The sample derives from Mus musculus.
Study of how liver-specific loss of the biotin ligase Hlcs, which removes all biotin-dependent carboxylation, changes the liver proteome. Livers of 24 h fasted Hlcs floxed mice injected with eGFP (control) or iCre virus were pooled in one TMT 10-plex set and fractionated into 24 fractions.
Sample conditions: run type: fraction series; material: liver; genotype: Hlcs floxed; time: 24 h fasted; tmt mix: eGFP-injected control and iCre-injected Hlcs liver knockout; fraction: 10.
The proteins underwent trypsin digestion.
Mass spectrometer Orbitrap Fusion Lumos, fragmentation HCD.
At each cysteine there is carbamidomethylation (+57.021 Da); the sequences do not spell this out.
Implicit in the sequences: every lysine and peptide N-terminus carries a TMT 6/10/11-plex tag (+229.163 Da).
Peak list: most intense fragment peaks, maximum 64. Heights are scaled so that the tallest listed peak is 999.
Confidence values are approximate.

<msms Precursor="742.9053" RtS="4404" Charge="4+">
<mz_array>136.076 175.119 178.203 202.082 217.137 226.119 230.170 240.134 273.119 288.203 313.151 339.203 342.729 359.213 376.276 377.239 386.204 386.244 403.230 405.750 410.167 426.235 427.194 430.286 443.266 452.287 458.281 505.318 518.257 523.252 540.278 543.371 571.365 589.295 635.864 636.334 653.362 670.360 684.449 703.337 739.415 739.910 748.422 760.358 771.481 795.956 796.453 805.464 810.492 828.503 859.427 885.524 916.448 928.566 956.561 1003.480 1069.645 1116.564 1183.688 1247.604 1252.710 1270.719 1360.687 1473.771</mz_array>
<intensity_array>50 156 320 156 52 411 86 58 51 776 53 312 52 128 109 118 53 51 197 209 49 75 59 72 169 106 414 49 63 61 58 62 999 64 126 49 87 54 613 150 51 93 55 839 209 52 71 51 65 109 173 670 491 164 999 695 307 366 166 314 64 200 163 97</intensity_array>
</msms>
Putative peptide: EVILSGGAINSPQLLMLSGVGNADDLR (confident)
PTMs: only the fixed ones
Formula: C125[13C]4H219N34[15N]O42S
Theoretical neutral mass: 2967.5902 Da
Error: +0.6 ppm
Protein match: Choline dehydrogenase, mitochondrial (Chdh, Q8BJ64)
Organism: Mus musculus
Order not shown by the fragments: P12-Q13
Fragment assignments: b(8) = 956.561, b(3) = 571.365, y(7) = 760.358, y(2) = 288.203, y(10) = 1003.480, b(7) = 885.524, b(4) = 684.449, y(9) = 916.448, b(2) = 458.281, PQ internal = 226.119, y(11) = 1116.564, y(12) = 1247.604, PQL internal = 339.203, b(9) = 1069.645, b(5) = 771.481, b(11) = 1270.719, y(3) = 403.230, y(8) = 859.427, b(10) = 1183.688, a(8) = 928.566, y(13) = 1360.687, y(1) = 175.119, NS internal = 202.082, y(6) = 703.337, b(1) = 359.213, b(6) = 828.503, PQLL internal = 452.287, y(14) = 1473.771, tag ion = 230.170, SPQL internal = 426.235, a(2) = 430.286, b(6)-H2O = 810.492, b(11)-H2O = 1252.710, y(5) = 589.295, y(4) = 518.257, a(3) = 543.371, NSPQ internal = 427.194, SPQ internal = 313.151, y(3)-NH3 = 386.204, SGGA internal = 273.119